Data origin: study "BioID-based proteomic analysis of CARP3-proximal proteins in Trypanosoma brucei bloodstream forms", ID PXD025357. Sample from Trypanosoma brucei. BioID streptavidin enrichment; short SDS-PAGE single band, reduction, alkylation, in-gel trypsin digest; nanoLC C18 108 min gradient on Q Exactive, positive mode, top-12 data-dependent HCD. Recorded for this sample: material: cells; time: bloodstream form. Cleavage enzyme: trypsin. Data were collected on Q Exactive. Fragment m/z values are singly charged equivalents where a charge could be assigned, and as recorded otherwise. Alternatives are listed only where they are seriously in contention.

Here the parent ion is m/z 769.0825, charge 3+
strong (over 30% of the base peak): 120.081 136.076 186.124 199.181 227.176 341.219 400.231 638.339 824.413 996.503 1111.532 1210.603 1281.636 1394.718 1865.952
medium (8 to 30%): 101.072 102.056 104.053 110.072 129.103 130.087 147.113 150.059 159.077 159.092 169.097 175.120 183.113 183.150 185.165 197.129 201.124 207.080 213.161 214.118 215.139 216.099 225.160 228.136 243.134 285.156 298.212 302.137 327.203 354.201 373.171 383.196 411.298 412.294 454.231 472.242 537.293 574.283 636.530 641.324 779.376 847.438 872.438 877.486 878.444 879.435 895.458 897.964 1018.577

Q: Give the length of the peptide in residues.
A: 21 residues.

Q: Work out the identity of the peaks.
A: imm(Q) = 101.072, imm(E) = 102.056, imm(H) = 110.072, imm(W) = 159.092, y1+ = 175.120, int VL-CO = 185.165, int NV-CO = 186.124, a2+ = 199.181, int VL = 213.161, int NV = 214.118, b2+ = 227.176, int LN = 228.136, int NVA = 285.156, int ATE = 302.137, int LNV = 327.203, b3+ = 341.219, int ATEA = 373.171, y3+ = 400.231, y4+ = 537.293, y5+ = 638.339, y11++ = 641.324, y6+ = 824.413, y15++ = 847.438, y7+ = 895.458, y16++ = 897.964, y8+ = 996.503, y9+ = 1111.532, y10+ = 1210.603, y11+ = 1281.636, y12+ = 1394.718, y17+ = 1865.952

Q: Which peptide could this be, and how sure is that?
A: LLNVATEAVLAVDTAWTHPQR
Confidence in the match: high
Not ruled out: -